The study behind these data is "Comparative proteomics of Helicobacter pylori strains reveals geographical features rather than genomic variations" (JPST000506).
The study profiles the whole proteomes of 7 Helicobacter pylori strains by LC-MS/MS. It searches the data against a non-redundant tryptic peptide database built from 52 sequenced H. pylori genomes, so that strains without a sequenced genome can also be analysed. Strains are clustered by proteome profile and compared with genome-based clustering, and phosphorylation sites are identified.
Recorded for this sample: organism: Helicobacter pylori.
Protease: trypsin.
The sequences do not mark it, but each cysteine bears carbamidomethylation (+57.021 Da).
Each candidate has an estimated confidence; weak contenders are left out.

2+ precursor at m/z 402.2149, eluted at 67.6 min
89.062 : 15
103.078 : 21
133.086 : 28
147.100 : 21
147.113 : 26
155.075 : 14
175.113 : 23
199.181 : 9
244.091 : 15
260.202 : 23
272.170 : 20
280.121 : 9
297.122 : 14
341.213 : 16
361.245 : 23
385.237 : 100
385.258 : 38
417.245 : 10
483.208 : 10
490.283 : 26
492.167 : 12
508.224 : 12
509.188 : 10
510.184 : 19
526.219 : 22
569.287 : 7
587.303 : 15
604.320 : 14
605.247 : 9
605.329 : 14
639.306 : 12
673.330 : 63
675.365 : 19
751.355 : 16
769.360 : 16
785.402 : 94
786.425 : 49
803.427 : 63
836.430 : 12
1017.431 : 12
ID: QANETLK
P(correct): 99%
Elemental formula: C33H58N10O13
Calculated monoisotopic mass: 802.4185 Da
Share of listed intensity explained: 27%
Bond coverage: 6 of 6
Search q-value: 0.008
Protein: Small ribosomal subunit protein uS2 (rpsB, P56009)
Organism: Helicobacter pylori
Observed mass: 802.415 Da
Residues whose order the peaks leave open: none
What each peak is: {"803.427": "precursor", "147.113": "y1", "490.283": "y4", "260.202": "y2", "361.245": "y3", "526.219": "b5-H2O", "675.365": "y6", "587.303": "y5-NH3", "604.320": "y5", "297.122": "b3-NH3", "639.306": "b6-H2O"}